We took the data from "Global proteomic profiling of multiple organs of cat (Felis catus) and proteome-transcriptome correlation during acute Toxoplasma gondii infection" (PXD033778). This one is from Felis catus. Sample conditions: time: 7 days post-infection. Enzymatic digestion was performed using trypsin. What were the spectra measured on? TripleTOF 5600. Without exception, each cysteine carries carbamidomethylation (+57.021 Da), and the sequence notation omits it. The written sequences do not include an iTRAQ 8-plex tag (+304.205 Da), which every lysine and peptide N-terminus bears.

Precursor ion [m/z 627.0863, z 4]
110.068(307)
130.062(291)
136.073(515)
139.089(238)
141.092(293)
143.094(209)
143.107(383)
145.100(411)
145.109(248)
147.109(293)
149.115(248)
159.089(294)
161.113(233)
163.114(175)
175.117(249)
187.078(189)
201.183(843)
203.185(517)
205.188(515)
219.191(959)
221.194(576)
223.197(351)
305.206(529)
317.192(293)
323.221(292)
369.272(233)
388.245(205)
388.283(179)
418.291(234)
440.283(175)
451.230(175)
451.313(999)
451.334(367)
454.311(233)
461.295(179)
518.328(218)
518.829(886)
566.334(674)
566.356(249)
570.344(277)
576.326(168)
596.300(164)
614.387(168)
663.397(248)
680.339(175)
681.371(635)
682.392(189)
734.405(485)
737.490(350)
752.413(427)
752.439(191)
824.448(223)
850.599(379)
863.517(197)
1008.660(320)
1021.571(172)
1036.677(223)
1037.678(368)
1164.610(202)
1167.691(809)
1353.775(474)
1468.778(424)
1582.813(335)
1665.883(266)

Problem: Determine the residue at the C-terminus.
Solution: K = lysine.

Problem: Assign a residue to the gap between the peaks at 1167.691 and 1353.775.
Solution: Delta = 186.084; match: tryptophan (W) (residue mass 186.079).

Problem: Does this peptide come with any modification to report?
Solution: The answer is no.

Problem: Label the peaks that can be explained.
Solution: 451.313: y1, 518.829: b4++, 1167.691: b5, 681.371: y3, 734.405: b7++, 1353.775: b6, 752.413: y4, 850.599: b2, 1008.660: a4, 159.089: W immonium, 1665.883: b9-NH3, 566.356: y2, 454.311: b3++, 1036.677: b4

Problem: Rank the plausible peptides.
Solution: KLGEMWNNTAADDK
Conf.: 99%